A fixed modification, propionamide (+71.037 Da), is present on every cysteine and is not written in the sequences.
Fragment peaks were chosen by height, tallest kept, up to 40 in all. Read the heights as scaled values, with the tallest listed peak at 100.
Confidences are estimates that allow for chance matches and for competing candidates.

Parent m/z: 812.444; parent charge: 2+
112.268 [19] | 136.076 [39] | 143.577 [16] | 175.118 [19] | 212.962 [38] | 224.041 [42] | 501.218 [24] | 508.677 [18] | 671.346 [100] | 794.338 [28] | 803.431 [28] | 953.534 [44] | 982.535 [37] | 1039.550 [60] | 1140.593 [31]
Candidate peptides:
1. KGQGLTGPTLPPGSSAR 90%
Modifications: none | Elemental formula: C69H118N22O23 | Calculated mass: 1622.8740 Da | Share of listed intensity explained: 59% | Observed mass: 1622.873 Da
Matched peaks: y(1) = 175.12 | y(7) = 671.35 | p-H2O(2+) = 803.43 | b(10) = 953.53 | y(10) = 982.54 | y(11) = 1039.55 | y(12) = 1140.59

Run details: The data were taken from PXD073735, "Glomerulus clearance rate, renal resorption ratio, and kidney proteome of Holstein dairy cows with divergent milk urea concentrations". The sample was sourced from Bos taurus. Sample conditions: strain: German Holstein; material: kidney cortex and medulla; medium: total mixed ration, 15% crude protein. Proteins were digested with trypsin. Tandem mass spectra were obtained on Q Exactive HF.